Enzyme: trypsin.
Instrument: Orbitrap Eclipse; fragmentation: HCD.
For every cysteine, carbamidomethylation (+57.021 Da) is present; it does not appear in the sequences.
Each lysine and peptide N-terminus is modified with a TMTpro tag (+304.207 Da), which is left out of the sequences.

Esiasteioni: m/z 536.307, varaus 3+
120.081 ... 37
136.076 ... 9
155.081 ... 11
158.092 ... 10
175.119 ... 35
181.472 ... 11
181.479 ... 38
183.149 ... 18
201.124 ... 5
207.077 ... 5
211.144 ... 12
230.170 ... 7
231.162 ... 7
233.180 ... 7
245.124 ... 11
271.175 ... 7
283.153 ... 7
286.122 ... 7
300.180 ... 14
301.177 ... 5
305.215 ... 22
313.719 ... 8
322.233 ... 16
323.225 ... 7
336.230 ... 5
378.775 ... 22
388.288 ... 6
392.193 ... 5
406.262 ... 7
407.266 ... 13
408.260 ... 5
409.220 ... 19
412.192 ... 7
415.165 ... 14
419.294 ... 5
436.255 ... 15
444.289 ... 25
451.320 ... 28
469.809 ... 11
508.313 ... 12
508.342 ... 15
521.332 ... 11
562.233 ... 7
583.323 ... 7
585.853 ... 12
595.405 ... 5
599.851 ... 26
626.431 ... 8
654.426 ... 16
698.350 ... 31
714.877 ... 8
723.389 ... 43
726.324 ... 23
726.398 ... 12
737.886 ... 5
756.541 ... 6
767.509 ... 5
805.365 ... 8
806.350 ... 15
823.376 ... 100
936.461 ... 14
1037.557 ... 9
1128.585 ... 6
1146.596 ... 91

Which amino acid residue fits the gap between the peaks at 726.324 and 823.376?
The gap equals 97.052 and corresponds to proline (P), which has a residue mass of 97.053.

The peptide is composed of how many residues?
Length: 11 residues.

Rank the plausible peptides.
RPIIPGMEFSR
How sure: confident, 99%

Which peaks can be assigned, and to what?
{"823.376": "y7", "1146.596": "y10", "120.081": "F immonium", "175.119": "y1", "599.851": "b8 2+", "726.324": "y6", "305.215": "tag ion", "409.220": "y3", "183.149": "int PI-CO", "654.426": "b3-NH3", "806.350": "y7-NH3", "415.165": "int PGME", "936.461": "y8", "211.144": "int PI", "245.124": "y2-NH3", "469.809": "b6 2+", "155.081": "int PG", "158.092": "y1-NH3", "805.365": "y7-H2O", "231.162": "b1 2+", "271.175": "b2-NH3 2+", "412.192": "y7 2+", "562.233": "int PGMEF", "286.122": "int PGM", "1128.585": "y10-H2O", "336.230": "b3 2+", "767.509": "b4-NH3", "392.193": "y3-NH3"}

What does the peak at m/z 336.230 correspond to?
Ion: b3 2+. m/z: 336.230. Corresponds to the first 3 residues (RPI), charge 2+.